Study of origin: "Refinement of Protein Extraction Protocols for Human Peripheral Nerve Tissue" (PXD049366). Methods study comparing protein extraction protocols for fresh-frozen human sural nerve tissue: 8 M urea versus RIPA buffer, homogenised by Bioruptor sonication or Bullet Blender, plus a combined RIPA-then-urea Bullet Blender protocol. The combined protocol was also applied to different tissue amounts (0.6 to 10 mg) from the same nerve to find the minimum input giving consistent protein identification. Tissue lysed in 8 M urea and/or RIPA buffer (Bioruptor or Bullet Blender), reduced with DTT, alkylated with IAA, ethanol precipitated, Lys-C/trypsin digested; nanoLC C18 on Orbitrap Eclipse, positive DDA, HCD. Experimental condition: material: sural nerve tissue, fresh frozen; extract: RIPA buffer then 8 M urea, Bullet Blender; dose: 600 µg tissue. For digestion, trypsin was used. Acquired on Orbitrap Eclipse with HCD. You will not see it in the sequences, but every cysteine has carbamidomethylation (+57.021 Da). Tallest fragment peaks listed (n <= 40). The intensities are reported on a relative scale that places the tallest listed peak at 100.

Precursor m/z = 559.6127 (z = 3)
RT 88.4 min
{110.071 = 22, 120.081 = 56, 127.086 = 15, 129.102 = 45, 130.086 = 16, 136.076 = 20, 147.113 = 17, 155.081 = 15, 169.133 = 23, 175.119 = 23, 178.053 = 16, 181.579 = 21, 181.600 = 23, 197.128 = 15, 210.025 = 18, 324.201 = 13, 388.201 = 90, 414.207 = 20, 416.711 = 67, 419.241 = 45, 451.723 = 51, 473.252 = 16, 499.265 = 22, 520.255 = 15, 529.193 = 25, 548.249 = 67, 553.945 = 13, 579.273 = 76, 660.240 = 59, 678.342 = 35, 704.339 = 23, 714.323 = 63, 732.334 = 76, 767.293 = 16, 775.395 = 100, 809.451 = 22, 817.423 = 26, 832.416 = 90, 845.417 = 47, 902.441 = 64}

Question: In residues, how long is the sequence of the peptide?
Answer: It has 14 residues.

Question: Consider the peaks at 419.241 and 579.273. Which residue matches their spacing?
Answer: The distance between the peaks is 160.032, which fits the residue mass of cysteine (C) with carbamidomethylation, 160.031.

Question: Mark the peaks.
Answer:
175.12 y1 +R
419.24 y3 +PF
579.27 y4 +C
678.34 y5 +V
775.40 y6 +P
388.20 y6(2+)
832.42 y7 +G
416.71 y7(2+)
473.25 y8(2+) +L
548.25 b4
732.33 b6 +PS
845.42 b7 +L
902.44 b8 +G
451.72 b8(2+)
714.32 b6-H2O
414.21 b7-H2O(2+)
520.26 a4
704.34 a6
817.42 a7
127.09 internal GP-CO
155.08 internal GP
169.13 internal PV-CO
197.13 internal PV
120.08 imm(F)

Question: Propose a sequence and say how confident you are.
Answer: RDFEPSLGPVCPFR 0.99

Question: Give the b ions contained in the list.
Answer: b4, b6, b7 and b8.

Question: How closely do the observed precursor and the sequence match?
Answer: We calculate m/z 559.6120, so the error is +1.3 ppm.